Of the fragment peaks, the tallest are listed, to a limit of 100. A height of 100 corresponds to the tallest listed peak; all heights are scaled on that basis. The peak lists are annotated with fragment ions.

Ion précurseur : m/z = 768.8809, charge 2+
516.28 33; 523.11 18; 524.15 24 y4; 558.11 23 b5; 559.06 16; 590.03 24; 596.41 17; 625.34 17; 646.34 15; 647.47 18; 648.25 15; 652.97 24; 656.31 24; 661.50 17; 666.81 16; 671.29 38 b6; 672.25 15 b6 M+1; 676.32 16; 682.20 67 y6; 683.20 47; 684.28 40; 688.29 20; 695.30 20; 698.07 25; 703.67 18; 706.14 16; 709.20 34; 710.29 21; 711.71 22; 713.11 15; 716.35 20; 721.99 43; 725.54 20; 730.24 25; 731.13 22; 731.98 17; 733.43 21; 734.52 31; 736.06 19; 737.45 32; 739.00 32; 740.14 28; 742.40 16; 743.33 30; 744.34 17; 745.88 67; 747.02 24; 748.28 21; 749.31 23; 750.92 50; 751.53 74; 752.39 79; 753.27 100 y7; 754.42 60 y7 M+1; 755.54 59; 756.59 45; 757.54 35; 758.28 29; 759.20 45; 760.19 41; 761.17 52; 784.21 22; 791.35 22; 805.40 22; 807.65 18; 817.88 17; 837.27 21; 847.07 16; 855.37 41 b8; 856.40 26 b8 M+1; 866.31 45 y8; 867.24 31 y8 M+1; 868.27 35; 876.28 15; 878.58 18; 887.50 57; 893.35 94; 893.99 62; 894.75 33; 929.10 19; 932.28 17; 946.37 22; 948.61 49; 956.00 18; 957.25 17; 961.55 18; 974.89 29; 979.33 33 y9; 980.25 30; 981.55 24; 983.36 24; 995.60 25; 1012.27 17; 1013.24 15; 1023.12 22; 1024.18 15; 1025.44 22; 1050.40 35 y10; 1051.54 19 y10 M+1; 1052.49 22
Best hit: WTAQALLASADMMK
Confidence: 0.99
Other possibilities: -
Modified residues: none
Chemical formula: C67H109N17O20S2
Monoisotopic mass: 1535.7476 Da
Precursor error: -0.2 ppm
Cleavages seen: 6 of 13
Observed mass: 1535.747 Da

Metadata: The peptides result from digestion with trypsin. Spectra were acquired by CID fragmentation. Expect fragment mass errors of up to 0.5 m/z.